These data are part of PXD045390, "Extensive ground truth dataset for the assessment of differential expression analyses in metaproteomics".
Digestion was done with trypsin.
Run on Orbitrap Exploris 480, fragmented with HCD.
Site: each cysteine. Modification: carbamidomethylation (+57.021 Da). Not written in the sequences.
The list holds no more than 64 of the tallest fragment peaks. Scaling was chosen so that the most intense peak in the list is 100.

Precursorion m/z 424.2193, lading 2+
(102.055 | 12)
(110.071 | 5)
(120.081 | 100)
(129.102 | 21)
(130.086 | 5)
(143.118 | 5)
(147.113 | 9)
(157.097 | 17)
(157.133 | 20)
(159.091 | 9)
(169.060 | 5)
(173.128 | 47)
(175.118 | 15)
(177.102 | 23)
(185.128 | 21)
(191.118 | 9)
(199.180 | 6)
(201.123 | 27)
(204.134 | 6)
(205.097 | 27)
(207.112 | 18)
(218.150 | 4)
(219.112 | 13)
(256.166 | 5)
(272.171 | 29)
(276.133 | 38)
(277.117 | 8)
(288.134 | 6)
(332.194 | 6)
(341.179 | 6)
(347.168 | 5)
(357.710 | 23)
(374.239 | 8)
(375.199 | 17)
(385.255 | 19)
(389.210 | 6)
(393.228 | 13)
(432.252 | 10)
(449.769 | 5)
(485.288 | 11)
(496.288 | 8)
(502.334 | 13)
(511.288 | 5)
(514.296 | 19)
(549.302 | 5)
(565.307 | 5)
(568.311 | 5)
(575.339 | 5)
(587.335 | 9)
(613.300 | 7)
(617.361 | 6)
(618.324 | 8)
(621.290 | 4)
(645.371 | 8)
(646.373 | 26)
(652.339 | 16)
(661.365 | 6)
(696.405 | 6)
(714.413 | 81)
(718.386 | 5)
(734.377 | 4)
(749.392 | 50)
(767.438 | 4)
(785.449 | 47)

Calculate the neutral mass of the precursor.
846.424 Da [(m/z − 1.00728) × 2].

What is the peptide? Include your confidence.
EGFELPR (very strong, 99%)

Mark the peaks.
102.055 a1, 120.081 imm. F, 169.060 b2-H2O, 175.118 y1, 272.171 y2, 385.255 y3, 496.288 y4-H2O, 514.296 y4, 661.365 y5, 718.386 y6
Likely co-fragmented peptide: VGFALAPDKGLGK, 3+, precursor 424.91. Ions: 147.113 y1, 157.097 b2, 204.134 y2, 374.239 y4, 375.199 b4, 502.334 y5, 617.361 y6, 714.413 y7, 785.449 y8